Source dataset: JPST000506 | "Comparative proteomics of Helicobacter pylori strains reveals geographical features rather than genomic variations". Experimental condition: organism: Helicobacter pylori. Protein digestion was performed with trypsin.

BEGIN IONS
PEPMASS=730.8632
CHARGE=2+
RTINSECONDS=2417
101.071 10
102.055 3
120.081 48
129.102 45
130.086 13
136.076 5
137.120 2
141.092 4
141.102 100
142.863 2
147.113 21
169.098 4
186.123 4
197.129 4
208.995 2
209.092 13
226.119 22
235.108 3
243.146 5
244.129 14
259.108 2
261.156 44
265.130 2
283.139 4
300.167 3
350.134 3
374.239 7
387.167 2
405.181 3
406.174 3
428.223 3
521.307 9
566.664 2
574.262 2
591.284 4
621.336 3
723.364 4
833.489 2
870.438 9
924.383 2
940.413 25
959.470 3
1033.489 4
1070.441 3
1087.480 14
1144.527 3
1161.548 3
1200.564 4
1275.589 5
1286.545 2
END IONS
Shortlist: {"[Carbamidomethyl]-KNQYFSDFINK": "65%", "K[Carbamidomethyl]NQYFSDFINK": "25%"}
Measured neutral mass: 1459.712 Da
Peak assignments, assuming the first:
- 101.071: imm. Q
- 120.081: imm. F
- 129.102: y1-H2O
- 130.086: y1-NH3
- 136.076: imm. Y
- 147.113: y1
- 186.123: b1
- 235.108: int(FS)
- 243.146: y2-H2O
- 244.129: y2-NH3
- 261.156: y2
- 283.139: b2-NH3
- 300.167: b2
- 350.134: int(FSD)
- 374.239: y3
- 406.174: int(NQY)
- 428.223: b3
- 521.307: y4
- 574.262: b4-NH3
- 591.284: b4
- 723.364: y6
- 870.438: y7
- 940.413: b7
- 1033.489: y8
- 1070.441: b8-NH3
- 1087.480: b8
- 1144.527: y9-NH3
- 1161.548: y9
- 1200.564: b9
- 1275.589: y10